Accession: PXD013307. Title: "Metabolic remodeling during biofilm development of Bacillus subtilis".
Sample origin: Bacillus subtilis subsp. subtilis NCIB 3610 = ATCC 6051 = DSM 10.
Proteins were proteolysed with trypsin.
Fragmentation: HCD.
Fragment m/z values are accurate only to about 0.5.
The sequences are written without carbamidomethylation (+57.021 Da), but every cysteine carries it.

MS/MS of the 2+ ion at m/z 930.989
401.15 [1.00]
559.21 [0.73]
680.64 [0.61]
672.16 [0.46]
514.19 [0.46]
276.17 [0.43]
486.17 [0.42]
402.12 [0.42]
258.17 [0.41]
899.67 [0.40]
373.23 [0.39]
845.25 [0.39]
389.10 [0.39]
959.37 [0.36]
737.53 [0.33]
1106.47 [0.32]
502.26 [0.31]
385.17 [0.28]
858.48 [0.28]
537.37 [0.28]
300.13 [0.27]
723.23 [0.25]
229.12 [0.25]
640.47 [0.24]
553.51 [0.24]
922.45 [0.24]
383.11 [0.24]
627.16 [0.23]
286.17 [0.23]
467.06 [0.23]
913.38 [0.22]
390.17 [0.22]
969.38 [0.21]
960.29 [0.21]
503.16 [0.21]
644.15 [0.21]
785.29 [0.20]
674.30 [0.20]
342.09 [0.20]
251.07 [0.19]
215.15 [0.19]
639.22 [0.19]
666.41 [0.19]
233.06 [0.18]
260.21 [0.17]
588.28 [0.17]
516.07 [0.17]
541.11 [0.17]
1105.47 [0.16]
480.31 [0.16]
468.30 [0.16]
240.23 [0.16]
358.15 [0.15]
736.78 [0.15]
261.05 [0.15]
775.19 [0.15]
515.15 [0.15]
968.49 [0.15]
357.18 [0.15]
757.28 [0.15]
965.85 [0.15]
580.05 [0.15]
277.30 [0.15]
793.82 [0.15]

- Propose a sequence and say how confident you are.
  - TALDIIEHAEEHLIEK - confident, 99%

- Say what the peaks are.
  276.17  y2
389.10  y3
502.26  y4
639.22  y5
968.49  y8
1105.47  y9
553.51  y9(2+)
674.30  y11(2+)
845.25  y14(2+)
286.17  b3
401.15  b4
514.19  b5
383.11  b4-H2O
258.17  a3
515.15  b5 isotope